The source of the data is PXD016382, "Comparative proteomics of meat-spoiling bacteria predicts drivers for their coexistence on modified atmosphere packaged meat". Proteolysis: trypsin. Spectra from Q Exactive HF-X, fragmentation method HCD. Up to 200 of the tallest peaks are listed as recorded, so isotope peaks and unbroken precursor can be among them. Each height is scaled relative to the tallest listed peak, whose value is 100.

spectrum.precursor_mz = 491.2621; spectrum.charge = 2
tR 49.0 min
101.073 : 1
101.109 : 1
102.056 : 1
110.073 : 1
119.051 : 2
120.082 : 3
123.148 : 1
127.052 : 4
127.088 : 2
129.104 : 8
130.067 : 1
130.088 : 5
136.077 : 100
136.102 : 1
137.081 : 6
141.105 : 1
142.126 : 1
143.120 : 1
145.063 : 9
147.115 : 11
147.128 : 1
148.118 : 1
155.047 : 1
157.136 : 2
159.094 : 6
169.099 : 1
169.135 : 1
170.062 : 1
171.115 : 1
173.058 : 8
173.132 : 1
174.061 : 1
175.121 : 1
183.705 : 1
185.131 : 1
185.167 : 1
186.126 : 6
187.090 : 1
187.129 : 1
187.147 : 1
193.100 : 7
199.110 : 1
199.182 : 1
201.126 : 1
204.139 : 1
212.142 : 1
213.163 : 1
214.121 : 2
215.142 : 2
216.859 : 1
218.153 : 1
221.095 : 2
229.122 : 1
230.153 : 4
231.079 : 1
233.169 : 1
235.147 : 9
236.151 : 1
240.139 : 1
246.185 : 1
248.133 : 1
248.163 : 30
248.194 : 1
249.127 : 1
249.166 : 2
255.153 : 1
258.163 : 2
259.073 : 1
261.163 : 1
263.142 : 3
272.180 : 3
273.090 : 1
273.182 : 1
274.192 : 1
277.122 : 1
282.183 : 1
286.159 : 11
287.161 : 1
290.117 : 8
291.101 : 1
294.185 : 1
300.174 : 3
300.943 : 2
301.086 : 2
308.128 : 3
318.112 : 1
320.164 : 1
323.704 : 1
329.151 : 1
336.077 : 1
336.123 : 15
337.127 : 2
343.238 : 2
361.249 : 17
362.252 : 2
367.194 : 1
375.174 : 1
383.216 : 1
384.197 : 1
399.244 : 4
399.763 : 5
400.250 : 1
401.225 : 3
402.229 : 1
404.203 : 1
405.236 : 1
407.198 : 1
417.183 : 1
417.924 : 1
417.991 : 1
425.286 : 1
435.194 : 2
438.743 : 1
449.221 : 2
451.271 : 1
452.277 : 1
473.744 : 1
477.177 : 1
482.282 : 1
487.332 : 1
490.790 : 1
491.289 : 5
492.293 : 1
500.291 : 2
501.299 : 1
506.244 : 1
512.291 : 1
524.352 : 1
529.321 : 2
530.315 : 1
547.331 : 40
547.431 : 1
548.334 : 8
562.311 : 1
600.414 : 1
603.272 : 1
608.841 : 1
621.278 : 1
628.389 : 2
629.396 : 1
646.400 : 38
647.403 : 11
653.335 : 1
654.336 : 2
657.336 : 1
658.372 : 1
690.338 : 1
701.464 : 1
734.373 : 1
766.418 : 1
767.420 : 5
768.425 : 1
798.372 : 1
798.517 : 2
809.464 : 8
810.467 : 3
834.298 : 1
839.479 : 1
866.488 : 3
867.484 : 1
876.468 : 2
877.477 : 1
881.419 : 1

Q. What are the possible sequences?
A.
  DGYVWLTK (near certain, 99%)

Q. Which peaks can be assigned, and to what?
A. 101.109: imm K, 129.104: y1-H2O, 130.088: y1-NH3, 136.077: imm Y, 137.081: imm Y M+1, 145.063: a2, 147.115: y1, 148.118: y1 M+1, 155.047: b2-H2O, 159.094: imm W, 173.058: b2, 174.061: b2 M+1, 187.147: int(LT-CO), 193.100: int(GY-CO), 215.142: int(LT), 221.095: int(GY), 230.153: y2-H2O, 235.147: int(YV-CO), 236.151: int(YV-CO) M+1, 248.163: y2, 249.166: y2 M+1, 258.163: int(VW-CO), 263.142: int(YV), 272.180: int(WL-CO), 273.182: int(WL-CO) M+1, 286.159: int(VW), 287.161: int(VW) M+1, 300.174: int(WL), 308.128: a3, 318.112: b3-H2O, 320.164: int(GYV), 323.704: y5²⁺, 336.123: b3, 337.127: b3 M+1, 343.238: y3-H2O, 361.249: y3, 362.252: y3 M+1, 399.244: int(VWL), 400.250: int(VWL) M+1, 401.225: int(WLT), 402.229: int(WLT) M+1, 405.236: y6²⁺, 407.198: a4, 417.183: b4-H2O, 435.194: b4, 449.221: int(YVW), 500.291: int(VWLT), 501.299: int(VWLT) M+1, 506.244: int(GYVW), 529.321: y4-H2O, 547.331: y4, 548.334: y4 M+1, 562.311: int(YVWL), 621.278: b5, 628.389: y5-H2O, 629.396: y5-H2O M+1, 646.400: y5, 647.403: y5 M+1, 809.464: y6, 810.467: y6 M+1, 866.488: y7, 867.484: y7 M+1

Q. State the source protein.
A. Glycine--tRNA ligase beta subunit (glyS, A0ABS7V3V9, Leuconostoc gelidum), residues 107 to 114 (not unique: other genes encoding it, 1).